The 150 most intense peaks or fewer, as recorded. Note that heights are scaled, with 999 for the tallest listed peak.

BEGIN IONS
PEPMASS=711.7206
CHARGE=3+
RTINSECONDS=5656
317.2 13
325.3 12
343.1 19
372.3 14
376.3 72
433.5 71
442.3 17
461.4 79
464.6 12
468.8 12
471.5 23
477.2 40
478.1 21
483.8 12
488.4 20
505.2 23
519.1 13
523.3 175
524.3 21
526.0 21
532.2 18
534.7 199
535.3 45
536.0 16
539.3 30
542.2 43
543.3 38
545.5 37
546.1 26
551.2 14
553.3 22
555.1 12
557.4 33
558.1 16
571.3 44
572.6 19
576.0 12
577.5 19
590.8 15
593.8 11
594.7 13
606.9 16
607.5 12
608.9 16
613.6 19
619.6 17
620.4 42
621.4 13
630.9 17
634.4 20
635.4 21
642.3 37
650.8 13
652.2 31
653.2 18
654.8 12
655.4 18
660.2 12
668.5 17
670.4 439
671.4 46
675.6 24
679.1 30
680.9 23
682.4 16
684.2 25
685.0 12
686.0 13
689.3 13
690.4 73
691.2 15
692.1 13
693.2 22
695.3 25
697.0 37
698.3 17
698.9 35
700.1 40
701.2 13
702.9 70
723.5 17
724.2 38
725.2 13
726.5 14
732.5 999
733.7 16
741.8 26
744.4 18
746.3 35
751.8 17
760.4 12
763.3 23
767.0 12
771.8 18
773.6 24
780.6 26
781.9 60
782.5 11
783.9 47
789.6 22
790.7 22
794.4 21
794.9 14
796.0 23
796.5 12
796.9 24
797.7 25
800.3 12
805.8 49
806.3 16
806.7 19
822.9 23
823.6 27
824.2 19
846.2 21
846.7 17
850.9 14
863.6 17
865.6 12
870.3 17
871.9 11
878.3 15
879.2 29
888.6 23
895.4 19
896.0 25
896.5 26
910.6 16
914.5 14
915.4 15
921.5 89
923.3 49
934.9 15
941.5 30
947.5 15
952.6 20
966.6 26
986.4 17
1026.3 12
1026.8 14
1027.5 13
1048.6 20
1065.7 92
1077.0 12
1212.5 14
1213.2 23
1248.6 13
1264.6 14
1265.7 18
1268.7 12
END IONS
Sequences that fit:
1. ITQVEVPQAVM(ox)PDSVFK(tmt) (99%)
Modified residues: oxidation on M11 and a TMT 6/10/11-plex tag on K17 | Formula: C93[13C]4H158N21[15N]O29S | Calculated monoisotopic mass: 2132.1390 Da | Mass error: +0.4 ppm | Backbone bonds with an ion: 8 of 16
Ions assigned: 376.3 (y1) | 523.3 (y2) | 921.5 (y6) | 534.7 (y7^2) | 732.5 (y11^2) | 896.0 (y14^2) | 571.3 (b5) | 670.4 (b6) | 966.6 (b9) | 1065.7 (b10) | 553.3 (b5-H2O) | 671.4 (b6 13C)

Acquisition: The sample was taken from Paulinella chromatophora. Spatial proteomics (LOPIT-DC) of the amoeba Paulinella chromatophora to map protein localisation, including the recently acquired photosynthetic chromatophore organelle. Four independent cultures were lysed and fractionated by differential ultracentrifugation into 10 fractions plus whole cell lysate, which were TMT-labelled and pooled per replicate. The sample: material: cells; channels: 10 differential centrifugation fractions plus whole cell lysate. enzyme=trypsin. Fragmentation was carried out by CID, with Orbitrap Fusion Lumos as the instrument. Fragment tolerance: 0.5 m/z.